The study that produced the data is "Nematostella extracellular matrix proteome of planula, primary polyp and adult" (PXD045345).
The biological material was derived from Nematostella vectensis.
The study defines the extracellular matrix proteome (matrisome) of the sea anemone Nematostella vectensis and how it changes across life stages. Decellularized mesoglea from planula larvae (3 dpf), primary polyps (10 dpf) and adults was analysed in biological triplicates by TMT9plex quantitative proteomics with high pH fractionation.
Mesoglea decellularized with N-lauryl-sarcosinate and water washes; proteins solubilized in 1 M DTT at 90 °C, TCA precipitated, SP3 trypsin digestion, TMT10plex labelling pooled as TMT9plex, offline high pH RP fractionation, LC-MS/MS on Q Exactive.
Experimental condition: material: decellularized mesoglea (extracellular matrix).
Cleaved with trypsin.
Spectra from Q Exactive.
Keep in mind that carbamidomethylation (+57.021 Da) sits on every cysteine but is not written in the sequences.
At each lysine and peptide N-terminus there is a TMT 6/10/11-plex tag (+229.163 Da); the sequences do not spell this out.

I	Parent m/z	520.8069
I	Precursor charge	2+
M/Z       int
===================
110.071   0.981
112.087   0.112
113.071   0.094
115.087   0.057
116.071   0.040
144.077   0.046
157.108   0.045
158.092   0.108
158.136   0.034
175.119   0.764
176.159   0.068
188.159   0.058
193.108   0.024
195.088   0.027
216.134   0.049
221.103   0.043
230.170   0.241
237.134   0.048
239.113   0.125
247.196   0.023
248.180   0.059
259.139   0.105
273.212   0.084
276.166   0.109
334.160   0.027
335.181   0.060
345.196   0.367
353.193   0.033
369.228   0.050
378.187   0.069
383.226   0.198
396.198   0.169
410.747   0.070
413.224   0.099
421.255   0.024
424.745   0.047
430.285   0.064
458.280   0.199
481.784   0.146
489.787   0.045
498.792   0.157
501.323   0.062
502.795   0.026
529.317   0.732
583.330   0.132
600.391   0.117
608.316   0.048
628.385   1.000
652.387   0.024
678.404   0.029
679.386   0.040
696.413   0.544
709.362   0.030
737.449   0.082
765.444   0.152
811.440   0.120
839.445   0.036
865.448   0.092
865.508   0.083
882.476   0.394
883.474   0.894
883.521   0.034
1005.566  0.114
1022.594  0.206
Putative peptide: DLAVHTR (firm, 99%)
PTMs: only the fixed ones | Chemical formula: C42[13C]4H78N13[15N]O13 | Monoisotopic mass: 1039.5977 Da | Mass error: +1.5 ppm | Matched intensity: 66% | Cleavages seen: 6 of 6 | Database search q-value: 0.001 | Residues whose order the peaks leave open: none
Explained peaks:
m/z 110.071: immonium H
m/z 112.087: immonium R-NH3
m/z 157.108: y1-H2O
m/z 158.092: y1-NH3
m/z 175.119: y1
m/z 221.103: HT-H2O internal
m/z 230.170: intact tag
m/z 237.134: VH internal
m/z 239.113: HT internal
m/z 259.139: y2-NH3
m/z 276.166: y2
m/z 345.196: b1
m/z 383.226: b5²⁺
m/z 396.198: y3-NH3
m/z 413.224: y3
m/z 421.255: LAVH internal
m/z 424.745: b6-H2O²⁺
m/z 430.285: a2
m/z 458.280: b2
m/z 501.323: a3
m/z 529.317: b3
m/z 583.330: y5
m/z 600.391: a4
m/z 628.385: b4
m/z 678.404: y6-H2O
m/z 679.386: y6-NH3
m/z 696.413: y6
m/z 737.449: a5
m/z 765.444: b5